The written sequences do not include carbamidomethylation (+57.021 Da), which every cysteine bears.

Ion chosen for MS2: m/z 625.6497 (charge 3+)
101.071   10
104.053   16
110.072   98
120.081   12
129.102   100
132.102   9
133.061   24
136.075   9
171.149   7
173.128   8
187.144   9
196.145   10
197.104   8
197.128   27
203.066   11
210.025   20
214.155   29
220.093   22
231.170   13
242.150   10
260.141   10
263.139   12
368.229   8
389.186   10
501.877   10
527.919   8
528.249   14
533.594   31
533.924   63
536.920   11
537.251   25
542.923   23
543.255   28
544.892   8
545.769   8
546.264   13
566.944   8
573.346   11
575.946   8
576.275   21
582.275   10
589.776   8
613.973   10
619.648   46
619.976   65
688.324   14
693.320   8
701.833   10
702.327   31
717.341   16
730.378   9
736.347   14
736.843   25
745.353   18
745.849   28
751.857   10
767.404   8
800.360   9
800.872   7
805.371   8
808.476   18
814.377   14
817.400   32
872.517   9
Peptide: QLSIHEREDSPQSHVL
Probability: 0.90
Chemical formula: C79H127N25O28 | Intensity explained: 39% | Bond coverage: 6 of 15 | Protein match: Sodium/potassium-transporting ATPase subunit alpha-2 (ATP1A2, P50993) | Observed mass: 1873.927 Da
Ion assignments: {"132.102": "y1 +L", "231.170": "y2 +V", "368.229": "y3 +H", "767.404": "y7", "717.341": "y12²⁺", "817.400": "y14²⁺ +SI", "242.150": "b2 +QL", "545.769": "b9-H2O²⁺", "546.264": "b9-NH3²⁺", "589.776": "b10-NH3²⁺", "701.833": "b12-H2O²⁺", "702.327": "b12-NH3²⁺", "745.353": "b13-H2O²⁺", "745.849": "b13-NH3²⁺", "814.377": "b14-NH3²⁺", "101.071": "a1", "214.155": "a2", "619.648": "precursor-H2O³⁺", "619.976": "precursor-NH3³⁺", "110.072": "immonium H"}

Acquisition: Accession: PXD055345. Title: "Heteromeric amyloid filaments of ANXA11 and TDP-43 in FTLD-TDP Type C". In terms of species, the sample is from Homo sapiens. Conditions of this sample: material: prefrontal cortex, sarkosyl-insoluble filament extract; clinical group: FTLD-TDP type C; extract: sarkosyl-insoluble, chymotrypsin digest; fraction: 1. Digestion was done with chymotrypsin. Which instrument and fragmentation? Q Exactive Plus and HCD.